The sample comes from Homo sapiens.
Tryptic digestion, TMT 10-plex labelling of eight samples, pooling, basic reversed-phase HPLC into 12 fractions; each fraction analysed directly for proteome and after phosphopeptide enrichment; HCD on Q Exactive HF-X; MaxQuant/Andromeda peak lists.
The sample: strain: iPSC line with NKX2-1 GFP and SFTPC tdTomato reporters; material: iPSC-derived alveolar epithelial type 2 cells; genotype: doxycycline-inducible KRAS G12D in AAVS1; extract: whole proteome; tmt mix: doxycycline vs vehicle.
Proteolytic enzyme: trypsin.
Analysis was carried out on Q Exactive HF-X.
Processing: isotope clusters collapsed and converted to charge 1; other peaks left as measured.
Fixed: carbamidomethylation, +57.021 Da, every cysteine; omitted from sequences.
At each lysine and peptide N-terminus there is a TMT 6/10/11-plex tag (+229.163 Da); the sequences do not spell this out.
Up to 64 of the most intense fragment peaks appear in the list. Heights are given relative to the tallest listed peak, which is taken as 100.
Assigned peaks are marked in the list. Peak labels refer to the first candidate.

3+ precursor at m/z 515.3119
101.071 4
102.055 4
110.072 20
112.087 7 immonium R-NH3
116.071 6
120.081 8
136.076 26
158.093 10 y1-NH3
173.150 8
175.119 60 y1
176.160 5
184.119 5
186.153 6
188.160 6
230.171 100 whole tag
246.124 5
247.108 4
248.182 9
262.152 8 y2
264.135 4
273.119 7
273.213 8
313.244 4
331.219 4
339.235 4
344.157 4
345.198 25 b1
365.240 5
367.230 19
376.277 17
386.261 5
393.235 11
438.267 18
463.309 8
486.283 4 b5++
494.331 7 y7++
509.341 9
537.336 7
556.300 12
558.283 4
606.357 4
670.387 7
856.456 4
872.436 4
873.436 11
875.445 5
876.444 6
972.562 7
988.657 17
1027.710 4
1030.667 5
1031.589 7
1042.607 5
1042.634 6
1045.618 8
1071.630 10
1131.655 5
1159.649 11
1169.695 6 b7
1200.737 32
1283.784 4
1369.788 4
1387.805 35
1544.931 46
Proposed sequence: DPDGKVVLSR
Reliability: 99%
Modified residues: only the fixed ones
Molecular formula: C62[13C]8H120N16[15N]2O20
Calculated mass: 1542.9135 Da
Bond coverage: 6 of 9
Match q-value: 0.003
Organism: Homo sapiens
Measured neutral mass: 1542.914 Da
Residues the ladder does not order: P2-D3, G4-K5